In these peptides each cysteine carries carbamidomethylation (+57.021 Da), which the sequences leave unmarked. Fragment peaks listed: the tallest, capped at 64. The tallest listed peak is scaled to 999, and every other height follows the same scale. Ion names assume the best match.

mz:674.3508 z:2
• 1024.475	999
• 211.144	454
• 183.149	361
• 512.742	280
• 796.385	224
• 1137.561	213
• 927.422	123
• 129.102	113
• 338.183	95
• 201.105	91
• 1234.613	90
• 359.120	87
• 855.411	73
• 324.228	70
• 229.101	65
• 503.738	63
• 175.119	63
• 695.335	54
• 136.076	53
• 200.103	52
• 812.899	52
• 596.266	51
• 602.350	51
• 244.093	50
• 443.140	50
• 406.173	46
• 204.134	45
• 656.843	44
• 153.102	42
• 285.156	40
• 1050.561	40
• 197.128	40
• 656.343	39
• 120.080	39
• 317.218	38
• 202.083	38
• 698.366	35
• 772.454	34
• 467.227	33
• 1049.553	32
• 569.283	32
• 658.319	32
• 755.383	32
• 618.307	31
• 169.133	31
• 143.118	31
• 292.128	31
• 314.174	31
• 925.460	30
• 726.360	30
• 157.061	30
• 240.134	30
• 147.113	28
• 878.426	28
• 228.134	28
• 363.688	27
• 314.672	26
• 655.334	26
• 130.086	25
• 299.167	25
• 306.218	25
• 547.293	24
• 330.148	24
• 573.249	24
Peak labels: 175.119 = y1, 338.183 = y2, 467.227 = y3, 596.266 = y4, 695.335 = y5, 796.385 = y6, 927.422 = y7, 1024.475 = y8, 512.742 = y8^2+, 1137.561 = y9, 569.283 = y9^2+, 1234.613 = y10, 211.144 = b2, 324.228 = b3, 503.738 = y8-18^2+, 306.218 = b3-18, 183.149 = a2, 201.105 = int PM-28, 229.101 = int PM, 330.148 = int PMT, 136.076 = Y immonium
Sequence: IPLPMTVEEYR
Estimated probability: 0.99
Next best: n/a
Mods: none; Formula: C61H98N14O18S; Calculated mass: 1346.6904 Da; Error: -2.5 ppm; Intensity explained: 67%; Bonds covered: 10 of 10; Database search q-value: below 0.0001; Protein: Membrane-associated phosphatidylinositol transfer protein 2 (PITPNM2, Q9BZ72); Precursor neutral mass: 1346.687 Da; Order not fixed by the main ion series: none

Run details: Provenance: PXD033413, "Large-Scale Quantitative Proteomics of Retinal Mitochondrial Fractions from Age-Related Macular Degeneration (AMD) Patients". Organism of origin: Homo sapiens. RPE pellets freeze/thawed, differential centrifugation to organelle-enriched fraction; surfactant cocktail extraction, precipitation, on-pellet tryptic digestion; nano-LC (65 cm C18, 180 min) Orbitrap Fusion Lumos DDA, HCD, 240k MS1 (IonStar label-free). Sample details: material: retinal pigment epithelium, organelle-enriched fraction; clinical group: no AMD (Minnesota Grading System stage 1). Digested with trypsin. Acquisition was done on Orbitrap Fusion Lumos.